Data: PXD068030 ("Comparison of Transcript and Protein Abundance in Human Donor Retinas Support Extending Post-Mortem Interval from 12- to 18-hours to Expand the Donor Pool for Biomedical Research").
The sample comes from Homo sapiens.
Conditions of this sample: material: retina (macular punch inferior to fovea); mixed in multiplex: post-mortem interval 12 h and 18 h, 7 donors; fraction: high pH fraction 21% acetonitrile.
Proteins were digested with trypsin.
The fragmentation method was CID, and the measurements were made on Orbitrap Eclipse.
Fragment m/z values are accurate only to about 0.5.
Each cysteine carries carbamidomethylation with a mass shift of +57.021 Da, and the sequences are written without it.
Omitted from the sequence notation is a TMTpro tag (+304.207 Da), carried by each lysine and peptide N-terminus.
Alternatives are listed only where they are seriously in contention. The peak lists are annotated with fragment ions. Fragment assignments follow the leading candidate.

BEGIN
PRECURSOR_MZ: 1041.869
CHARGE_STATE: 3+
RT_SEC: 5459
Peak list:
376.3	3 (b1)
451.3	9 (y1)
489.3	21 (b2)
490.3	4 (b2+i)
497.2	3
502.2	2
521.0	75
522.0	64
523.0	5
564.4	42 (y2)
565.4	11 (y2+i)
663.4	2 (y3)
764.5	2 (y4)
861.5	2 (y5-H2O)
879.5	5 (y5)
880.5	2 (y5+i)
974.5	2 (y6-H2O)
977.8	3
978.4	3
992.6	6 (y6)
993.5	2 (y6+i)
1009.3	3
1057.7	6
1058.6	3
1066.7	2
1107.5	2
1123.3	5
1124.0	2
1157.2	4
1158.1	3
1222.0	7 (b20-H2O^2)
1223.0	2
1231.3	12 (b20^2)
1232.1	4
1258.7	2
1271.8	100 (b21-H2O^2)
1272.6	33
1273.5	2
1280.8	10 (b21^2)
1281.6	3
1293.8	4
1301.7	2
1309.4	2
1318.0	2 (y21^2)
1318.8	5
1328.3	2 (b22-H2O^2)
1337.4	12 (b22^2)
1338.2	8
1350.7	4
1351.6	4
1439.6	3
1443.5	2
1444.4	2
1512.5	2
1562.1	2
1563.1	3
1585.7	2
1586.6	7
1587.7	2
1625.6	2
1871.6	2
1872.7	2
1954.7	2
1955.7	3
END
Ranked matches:
1) AIPPGCGDEVEEEDESILDTVIK 0.90
Modifications: only the fixed ones | Theoretical neutral mass: 3122.5826 Da | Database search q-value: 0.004 | From protein: Complexin-1 (CPLX1, O14810) | Taxon: Homo sapiens | Order not fixed by the main ion series: P3-I17